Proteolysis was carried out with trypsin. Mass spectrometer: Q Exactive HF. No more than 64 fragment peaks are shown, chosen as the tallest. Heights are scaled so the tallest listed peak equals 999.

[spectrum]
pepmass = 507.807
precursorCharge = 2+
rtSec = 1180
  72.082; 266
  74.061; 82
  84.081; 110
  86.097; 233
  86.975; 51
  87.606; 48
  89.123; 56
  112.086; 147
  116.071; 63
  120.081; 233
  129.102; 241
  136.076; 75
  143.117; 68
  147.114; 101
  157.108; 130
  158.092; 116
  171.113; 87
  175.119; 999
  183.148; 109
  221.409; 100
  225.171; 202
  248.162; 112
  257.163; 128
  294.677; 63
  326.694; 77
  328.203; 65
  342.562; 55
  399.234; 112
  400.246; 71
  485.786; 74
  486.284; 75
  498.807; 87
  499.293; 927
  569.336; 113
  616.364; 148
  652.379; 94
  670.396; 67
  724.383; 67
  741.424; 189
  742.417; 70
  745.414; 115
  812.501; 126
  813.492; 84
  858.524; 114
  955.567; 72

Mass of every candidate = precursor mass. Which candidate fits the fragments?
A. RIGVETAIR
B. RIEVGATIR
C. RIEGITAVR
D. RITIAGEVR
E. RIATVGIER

Candidate C. In terms of matched b and y ions, the counts are 2 for A, 3 for B, 6 for C, 3 for D and 2 for E.

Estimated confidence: 0.99
Labelled peaks: 72.082: imm. V, 74.061: imm. T, 86.097: imm. L/I, 112.086: imm. R-NH3, 143.117: GI-CO internal, 157.108: y1-H2O, 158.092: y1-NH3, 171.113: GI internal, 175.119: y1, 257.163: y2-NH3, 326.694: b6-H2O++, 328.203: y3-NH3, 399.234: b3, 498.807: p-H2O++, 499.293: p-NH3++, 569.336: b5, 652.379: b6-H2O, 670.396: b6, 741.424: b7, 745.414: y7